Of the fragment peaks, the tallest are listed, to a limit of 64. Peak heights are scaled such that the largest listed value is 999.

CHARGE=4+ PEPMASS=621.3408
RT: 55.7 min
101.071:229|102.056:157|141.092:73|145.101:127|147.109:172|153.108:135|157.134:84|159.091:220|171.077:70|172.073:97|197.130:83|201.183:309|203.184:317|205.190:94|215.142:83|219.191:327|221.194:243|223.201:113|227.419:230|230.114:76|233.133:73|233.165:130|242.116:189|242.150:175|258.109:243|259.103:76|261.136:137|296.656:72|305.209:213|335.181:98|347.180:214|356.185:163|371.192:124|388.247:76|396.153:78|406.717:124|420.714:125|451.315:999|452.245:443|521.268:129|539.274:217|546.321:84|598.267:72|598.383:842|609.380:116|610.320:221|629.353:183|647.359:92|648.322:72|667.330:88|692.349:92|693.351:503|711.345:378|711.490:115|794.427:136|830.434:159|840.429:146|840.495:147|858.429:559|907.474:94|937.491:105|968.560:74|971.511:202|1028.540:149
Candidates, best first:
1) [iTRAQ8plex]-M[Oxidation]SATFIGNSTAIQELFK[iTRAQ8plex], probability 95%
Mods: an iTRAQ 8-plex tag on the N-terminus, oxidation on M1 and an iTRAQ 8-plex tag on K17
Chemical formula: C97[13C]14H180N26[15N]2O33S
Monoisotopic mass: 2481.3399 Da
Precursor mass error: -2.3 ppm
Intensity explained: 46%
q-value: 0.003
Measured neutral mass: 2481.334 Da
Matched peaks: 451.315 y1 | 598.383 y2 | 858.429 b5 | 693.351 b4-H2O | 452.245 b1 | 101.071 immonium Q | 610.320 b3 | 539.274 b2 | 305.209 whole tag | 971.511 b6 | 830.434 a5 | 102.056 immonium E | 1028.540 b7 | 794.427 b5-CH4SO | 521.268 b2-H2O | 371.192 int(IQE) | 647.359 b4-CH4SO | 259.103 int(GNS) | 968.560 y5

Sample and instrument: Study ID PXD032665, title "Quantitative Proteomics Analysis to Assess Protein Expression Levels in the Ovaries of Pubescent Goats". Source organism: Capra hircus. The study compares ovarian protein abundance between prepubertal and pubertal goats of an indigenous breed to find proteins linked to puberty onset. Left ovaries from three prepubertal and three pubertal goats were labelled with iTRAQ, pooled and analysed together by LC-MS/MS. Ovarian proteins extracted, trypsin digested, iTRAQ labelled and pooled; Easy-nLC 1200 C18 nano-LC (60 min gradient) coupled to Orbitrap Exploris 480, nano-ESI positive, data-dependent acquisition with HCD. The protease used was trypsin.